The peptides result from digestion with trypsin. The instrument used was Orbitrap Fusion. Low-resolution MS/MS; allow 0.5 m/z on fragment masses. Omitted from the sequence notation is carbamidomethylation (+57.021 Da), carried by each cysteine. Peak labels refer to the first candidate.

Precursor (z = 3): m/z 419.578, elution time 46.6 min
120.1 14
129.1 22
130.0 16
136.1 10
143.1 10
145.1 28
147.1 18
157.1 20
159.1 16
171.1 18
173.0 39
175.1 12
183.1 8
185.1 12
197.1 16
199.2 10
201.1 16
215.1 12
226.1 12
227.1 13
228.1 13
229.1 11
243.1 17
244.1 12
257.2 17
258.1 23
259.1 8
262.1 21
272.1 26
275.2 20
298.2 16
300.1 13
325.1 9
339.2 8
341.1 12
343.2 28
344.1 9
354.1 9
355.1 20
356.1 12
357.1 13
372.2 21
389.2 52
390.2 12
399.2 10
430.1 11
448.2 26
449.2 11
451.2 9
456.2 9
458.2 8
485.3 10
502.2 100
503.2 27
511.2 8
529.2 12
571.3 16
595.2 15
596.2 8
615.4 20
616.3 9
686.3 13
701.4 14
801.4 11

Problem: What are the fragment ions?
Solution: y1 +K = 147.1; y2 +Q = 275.2; y3 +N = 389.2; y4 +I = 502.2; y5 +I = 615.4; y6 +A = 686.3; y7 +D = 801.4; b2 +TA = 173.0; b3 +V = 272.1; b4 +A = 343.2; b5 +I = 456.2; b6 +D = 571.3; y1-H2O = 129.1; y2-H2O = 257.2; y2-NH3 = 258.1; y3-NH3 = 372.2; y4-NH3 = 485.3; b4-H2O = 325.1; a2 = 145.1; y3 isotope = 390.2; y4 isotope = 503.2; y5 isotope = 616.3

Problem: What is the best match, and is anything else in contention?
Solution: TAVAIDAIINQK
Estimated confidence: 99%

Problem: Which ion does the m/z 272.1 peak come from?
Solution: m/z 272.1: b3, the first 3 residues (TAV), charge 1+.

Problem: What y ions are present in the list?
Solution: y1, y2, y3, y4, y5, y6 and y7.

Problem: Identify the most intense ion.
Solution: The peak at m/z 502.2 comes from y4, that is, the last 4 residues (INQK), charge 1+.